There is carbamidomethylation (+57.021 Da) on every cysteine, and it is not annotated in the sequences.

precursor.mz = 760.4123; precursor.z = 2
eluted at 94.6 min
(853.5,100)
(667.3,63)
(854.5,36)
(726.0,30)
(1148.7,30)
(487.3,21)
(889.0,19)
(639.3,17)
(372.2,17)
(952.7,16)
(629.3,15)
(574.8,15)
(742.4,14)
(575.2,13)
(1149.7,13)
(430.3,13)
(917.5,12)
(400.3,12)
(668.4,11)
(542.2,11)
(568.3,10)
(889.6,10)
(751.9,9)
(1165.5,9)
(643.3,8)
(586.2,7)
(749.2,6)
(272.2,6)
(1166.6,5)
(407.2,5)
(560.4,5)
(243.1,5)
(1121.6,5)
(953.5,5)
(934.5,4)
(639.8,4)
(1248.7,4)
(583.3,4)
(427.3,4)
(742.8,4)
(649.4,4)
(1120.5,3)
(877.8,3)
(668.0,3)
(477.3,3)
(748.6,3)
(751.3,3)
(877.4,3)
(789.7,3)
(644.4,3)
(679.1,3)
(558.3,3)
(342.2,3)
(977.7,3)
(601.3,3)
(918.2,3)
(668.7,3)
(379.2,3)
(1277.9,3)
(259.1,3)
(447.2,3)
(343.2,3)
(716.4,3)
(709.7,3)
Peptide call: LEEPVVPIGWGAPR
Estimated probability: 99%
Chemical formula: C71H110N18O19; Intensity explained: 57%; Bond coverage: 8 of 13; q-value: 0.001; Protein: glucan endo-1,3-beta-D-glucosidase (AB1Y20_000769, A0AB34K8Y8); Position in protein: 583-596; Taxon: Prymnesium parvum; Precursor neutral mass: 1518.810 Da; Residues whose order the peaks leave open: L1-E2, P4-V5, P7-I8, G11-A12, P13-R14
Peaks accounted for: 243.1 b2 | 272.2 y2 | 372.2 b3 | 400.3 y4 | 427.3 y8++ | 568.3 b5 | 574.8 y11++ | 586.2 y5 | 639.3 a6 or y12++ | 643.3 y6 | 644.4 y6 isotope | 649.4 b6-H2O | 667.3 b6 | 853.5 y8 | 854.5 y8 isotope | 934.5 b9 | 952.7 y9 | 953.5 y9 isotope | 1148.7 y11 | 1149.7 y11 isotope | 1248.7 b12 | 1277.9 y12

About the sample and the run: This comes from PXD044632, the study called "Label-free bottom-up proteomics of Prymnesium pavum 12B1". Source organism: Prymnesium parvum. Bottom-up label-free proteomics of the haptophyte alga Prymnesium parvum strain 12B1, aimed at finding tryptic peptides that confirm expression of the putative giant PKZILLA polyketide synthase proteins. One cell pellet was digested and injected three times as technical replicates. Conditions of this sample: strain: 12B1; material: lyophilized cell pellet; extract: tryptic peptides (urea/SDS lysate). The proteins were cleaved with trypsin. MS2 spectra: CID, acquired on Orbitrap Fusion. MS2 resolution: low (0.5 m/z tolerance).